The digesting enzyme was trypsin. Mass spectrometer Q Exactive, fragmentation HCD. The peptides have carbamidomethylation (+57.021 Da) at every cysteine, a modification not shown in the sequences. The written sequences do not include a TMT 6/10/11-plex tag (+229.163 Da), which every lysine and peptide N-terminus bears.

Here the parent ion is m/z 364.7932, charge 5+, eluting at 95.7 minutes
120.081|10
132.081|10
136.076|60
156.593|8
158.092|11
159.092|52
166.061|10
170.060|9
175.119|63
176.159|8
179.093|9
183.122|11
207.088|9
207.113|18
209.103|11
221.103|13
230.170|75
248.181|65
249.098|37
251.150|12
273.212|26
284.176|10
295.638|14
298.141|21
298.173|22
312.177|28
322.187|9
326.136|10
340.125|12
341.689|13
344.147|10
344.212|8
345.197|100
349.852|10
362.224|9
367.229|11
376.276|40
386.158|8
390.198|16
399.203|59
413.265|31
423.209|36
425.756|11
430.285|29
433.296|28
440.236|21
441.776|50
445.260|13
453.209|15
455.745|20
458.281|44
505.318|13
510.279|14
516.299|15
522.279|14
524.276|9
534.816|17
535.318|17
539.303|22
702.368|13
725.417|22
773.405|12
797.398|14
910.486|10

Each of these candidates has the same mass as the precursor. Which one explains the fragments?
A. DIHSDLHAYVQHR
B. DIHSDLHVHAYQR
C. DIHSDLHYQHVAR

Option A, DIHSDLHAYVQHR.

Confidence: 99%
Interpreted peaks: 136.076: Imm-Y; 156.593: y_2 2+; 158.092: y_1-NH3; 175.119: y_1; 209.103: internal-HA; 230.170: intact tag; 251.150: internal-IH; 298.173: b_3 2+; 312.177: y_2; 322.187: internal-LHA; 340.125: internal-HSD; 341.689: b_4 2+; 345.197: b_1; 349.852: b_7 3+; 390.198: b_5-H2O 2+; 399.203: b_5 2+; 423.209: y_3-NH3; 430.285: a_2; 440.236: y_3; 453.209: internal-IHSD; 455.745: b_6 2+; 458.281: b_2; 522.279: y_4-NH3; 524.276: b_7 2+; 539.303: y_4; 702.368: y_5; 773.405: y_6; 797.398: b_5; 910.486: b_6